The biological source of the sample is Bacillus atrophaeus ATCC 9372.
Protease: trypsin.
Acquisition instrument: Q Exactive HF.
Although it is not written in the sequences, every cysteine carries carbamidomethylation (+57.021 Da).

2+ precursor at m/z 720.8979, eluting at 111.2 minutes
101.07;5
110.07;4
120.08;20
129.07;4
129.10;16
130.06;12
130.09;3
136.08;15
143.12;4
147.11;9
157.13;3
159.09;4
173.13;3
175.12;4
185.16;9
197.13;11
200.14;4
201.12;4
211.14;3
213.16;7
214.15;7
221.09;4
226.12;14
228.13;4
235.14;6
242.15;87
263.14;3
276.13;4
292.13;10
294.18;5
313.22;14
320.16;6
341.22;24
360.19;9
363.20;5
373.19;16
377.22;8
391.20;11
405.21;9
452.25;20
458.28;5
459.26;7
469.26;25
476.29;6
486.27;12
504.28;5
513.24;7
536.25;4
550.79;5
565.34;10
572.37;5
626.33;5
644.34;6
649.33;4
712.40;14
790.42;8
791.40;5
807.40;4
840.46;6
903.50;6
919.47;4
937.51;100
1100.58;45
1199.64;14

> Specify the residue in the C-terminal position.
K, that is, lysine.

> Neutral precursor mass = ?
Mass (neutral) 1439.781 Da, computed as (m/z − 1.00728) × 2.

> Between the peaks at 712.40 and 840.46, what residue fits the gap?
The difference is 128.06, which corresponds to glutamine (Q), residue mass 128.06.

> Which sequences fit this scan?
* GAIVYPQFISAFK (confidence 0.99)

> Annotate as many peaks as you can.
101.07 → a2
120.08 → Imm-F
129.07 → b2
129.10 → y1-H2O
130.09 → y1-NH3
136.08 → Imm-Y
147.11 → y1
173.13 → int(IS-CO)
185.16 → int(IV-CO)
201.12 → int(IS)
213.16 → int(IV)
214.15 → a3
226.12 → int(PQ)
235.14 → int(VY-CO)
242.15 → b3
263.14 → int(VY)
276.13 → int(QF)
294.18 → y2
313.22 → a4
341.22 → b4
360.19 → int(VYP)
373.19 → int(PQF)
452.25 → y4
469.26 → y8²⁺
486.27 → b5-H2O
504.28 → b5
536.25 → int(YPQF)
550.79 → y9²⁺
565.34 → y5
644.34 → int(PQFISA)
712.40 → y6
840.46 → y7
937.51 → y8
1100.58 → y9
1199.64 → y10

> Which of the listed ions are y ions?
y1, y2, y4, y5, y6, y7, y8, y9 and y10.

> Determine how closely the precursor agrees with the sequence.
Referenced to the computed m/z of 720.8979, the error is 0.0 ppm.

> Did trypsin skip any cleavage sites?
No missed sites.